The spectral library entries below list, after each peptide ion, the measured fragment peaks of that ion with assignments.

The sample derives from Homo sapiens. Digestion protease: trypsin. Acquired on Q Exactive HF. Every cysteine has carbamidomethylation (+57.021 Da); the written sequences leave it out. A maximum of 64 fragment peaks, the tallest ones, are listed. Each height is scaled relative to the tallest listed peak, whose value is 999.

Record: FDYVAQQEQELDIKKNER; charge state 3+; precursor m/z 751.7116
106.421 58
107.797 60
120.081 336 immonium F
120.947 66
126.065 58
129.102 96
132.037 66
136.076 999 immonium Y
160.505 61
175.120 104 y1
208.317 122
235.109 119 a2
235.143 134
263.102 417 b2
306.026 166
426.165 158 b3
546.294 111 y4
651.311 73
674.399 82 y5
756.380 96 y12-H2O^2
756.890 122 y12-NH3^2
765.904 89
787.466 73 y6
820.917 339 y13-NH3^2
864.961 526 y14^2
865.444 278
902.503 100 y7
1118.741 87
1385.793 85
1401.733 128 y11
Probability: 99%

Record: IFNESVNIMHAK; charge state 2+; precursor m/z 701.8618
108.183 21
110.072 42 immonium H
120.081 252 immonium F
129.102 389 y1-H2O
130.086 19 y1-NH3
136.076 41
147.113 40 y1
155.081 21
175.118 37
175.362 17
183.610 18
186.122 36
200.140 32 y2-H2O
209.104 27
214.119 24
216.096 28
218.151 30 y2
226.081 30
233.164 212 a2
241.154 21
244.093 27
245.090 20
261.159 94 b2
270.180 151
276.171 312
290.144 23
298.141 24
355.208 110 y3
371.243 95
387.182 118
389.255 353
421.692 32
450.212 26
486.247 99 y4
507.736 111
669.352 185
713.371 87 y6
773.357 139
812.447 42 y7
899.472 108 y8
917.407 32
1014.466 999
1028.508 89 y9
1125.534 34 y10-NH3
1127.539 108
1142.545 118 y10
Probability: 99%

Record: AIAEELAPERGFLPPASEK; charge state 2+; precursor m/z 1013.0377
129.103 67 y1-H2O
130.087 62 y1-NH3
147.113 103 y1
157.134 125 a2
185.129 128 b2
201.088 99 int AE
256.165 109 b3
258.144 52 y2-H2O
259.092 14 int EE
266.151 72 int PPA
276.156 54 y2
314.173 16 int IAE
330.130 105 int AEE
335.173 14
353.183 58 int PPAS
363.188 166 y3
367.200 14 b4-H2O
385.214 62 b4
401.166 49
443.216 60 int IAEE
464.216 17
469.230 15
482.226 73 int PPASE
486.259 29 a5
496.241 32 b5-H2O
498.297 26
500.236 112
514.252 131 b5
531.277 176 y5
582.311 24
585.289 48
610.323 132 y6-H2O
627.337 46 b6
628.331 999 y6
664.357 36 y12^2
698.376 36 b7
699.876 38 y13^2
700.373 57 y13^2+i
741.418 45 y7
756.412 32 y14^2
771.425 27
820.937 28 y15^2
885.474 14 y16^2
920.983 60 y17^2
945.501 17 y9
1004.037 47 precursor-H2O^2
1080.562 35 b10
1101.602 15 y10
1200.615 13
1213.626 41 y11-NH3
1256.667 38 a12
1284.668 96 b12
1309.683 31 y12-H2O
1310.690 39 y12-NH3
1327.704 262 y12
1369.750 305 a13
1397.745 511 b13
1494.786 35 b14
1511.840 59 y14
1512.815 35
1634.893 30 a16
1640.865 16 y15
1662.880 33 b16
1879.936 14
Probability: 99%

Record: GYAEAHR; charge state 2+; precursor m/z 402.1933
102.055 80 immonium E
110.072 254 immonium H
112.087 19 immonium R-NH3
115.087 49
120.081 127
129.103 327
130.087 138
136.076 553 immonium Y
143.118 487
147.113 138
158.093 75 y1-NH3
171.113 124
173.092 53 int AE-CO
175.119 452 y1
193.097 999 a2
201.087 64 int AE
207.113 45 int YA-CO
209.104 19 int AH
221.093 236 b2
231.113 117
235.108 18 int YA
240.135 99
247.627 43 y4-H2O^2
249.124 54
252.146 22
255.108 18
258.145 81
276.154 50
292.126 18 b3
292.155 21
295.151 24 y2-NH3
312.176 75 y2
320.155 237
339.202 25
357.214 91
366.223 38
375.224 63
377.182 40
383.216 296 y3
384.213 60
390.506 77
396.510 19
407.698 23
414.209 49
434.200 98
465.213 59
486.256 20
499.301 40
503.318 60
512.258 283 y4
521.232 117
527.300 23
530.239 111
538.747 23
543.256 59
566.266 75 y5-NH3
583.188 20
583.295 604 y5
614.350 65
628.339 56
632.362 219
656.338 65
658.284 23
731.422 20
Probability: 99%

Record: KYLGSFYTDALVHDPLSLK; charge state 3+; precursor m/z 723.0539
110.072 737 immonium H
120.081 474 immonium F
129.102 999 y1-H2O
130.086 181 y1-NH3
136.076 438 immonium Y
147.113 203 y1
175.119 204
185.093 161 int DP-CO
187.144 56
213.087 240 int DP
221.128 59
245.077 61
247.144 61
249.160 63
253.093 181 int HD
260.197 133 y2
269.106 123
274.117 60
292.166 66 b2
322.185 67
342.131 232
347.230 108 y3
352.200 253
405.229 264 y7^2
471.173 154
557.366 747 y5
566.276 76
584.286 69
627.351 50
672.392 177 y6
687.343 56
700.383 54
700.882 76
713.342 154
731.358 130
737.707 66
752.353 63
757.422 62
770.389 55
770.737 50
805.898 68 b14^2
809.451 302 y7
813.414 65
821.935 61
830.417 62
869.457 55
881.952 77 y16^2
908.514 200 y8
915.478 250
915.973 376
970.998 57
971.490 135
979.491 55
980.002 274
1021.589 53 y9
1048.535 52
1075.499 74 b9
1077.041 76
1105.049 76
1105.560 242
1146.536 66 b10
1259.617 52 b11
1319.636 58
1358.688 65 b12
Probability: 99%